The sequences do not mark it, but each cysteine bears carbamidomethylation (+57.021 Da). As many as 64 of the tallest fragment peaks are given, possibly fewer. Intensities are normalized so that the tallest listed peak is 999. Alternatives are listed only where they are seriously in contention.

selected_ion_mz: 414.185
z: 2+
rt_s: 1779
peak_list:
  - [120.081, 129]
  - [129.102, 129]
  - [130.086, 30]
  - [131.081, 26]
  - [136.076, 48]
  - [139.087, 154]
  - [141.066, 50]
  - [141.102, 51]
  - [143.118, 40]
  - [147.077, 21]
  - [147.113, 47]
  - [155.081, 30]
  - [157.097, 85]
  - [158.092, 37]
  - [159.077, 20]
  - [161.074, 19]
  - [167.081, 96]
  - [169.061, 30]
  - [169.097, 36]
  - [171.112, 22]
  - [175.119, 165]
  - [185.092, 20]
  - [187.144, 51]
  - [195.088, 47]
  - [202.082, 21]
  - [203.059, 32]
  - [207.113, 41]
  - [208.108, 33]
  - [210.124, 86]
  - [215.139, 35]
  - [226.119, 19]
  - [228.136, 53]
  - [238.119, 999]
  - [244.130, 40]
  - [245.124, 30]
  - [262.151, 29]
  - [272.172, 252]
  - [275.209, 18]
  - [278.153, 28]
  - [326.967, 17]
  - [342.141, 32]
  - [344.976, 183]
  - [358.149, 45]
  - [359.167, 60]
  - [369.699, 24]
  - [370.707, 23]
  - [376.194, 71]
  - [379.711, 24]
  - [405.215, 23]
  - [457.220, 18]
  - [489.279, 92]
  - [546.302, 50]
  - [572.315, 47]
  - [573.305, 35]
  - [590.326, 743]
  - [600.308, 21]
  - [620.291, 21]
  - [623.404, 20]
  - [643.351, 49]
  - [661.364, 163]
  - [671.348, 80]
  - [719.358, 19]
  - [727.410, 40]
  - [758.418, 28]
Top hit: ASFEDMK, probability 75%; or none of these, probability 25%
Neutral mass: 826.355 Da
Fragment matches:
120.081  imm(F)
129.102  y1-H2O+
141.066  b2-H2O+
147.113  y1+
130.086  y1-NH3+
278.153  y2+
131.081  a2+
159.077  b2+

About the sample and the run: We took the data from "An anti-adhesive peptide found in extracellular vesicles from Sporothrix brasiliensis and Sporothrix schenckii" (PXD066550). The sample comes from Sporothrix sp. EVs lyophilized, bead-lysed in 8 M urea, reduced (DTT), alkylated (iodoacetamide), trypsin-digested, stage-tip desalted; nanoLC C18 90-min gradient on Orbitrap Exploris 480, DDA with HCD. The digestion used trypsin. Precursors were fragmented using HCD; instrument: Orbitrap Exploris 480.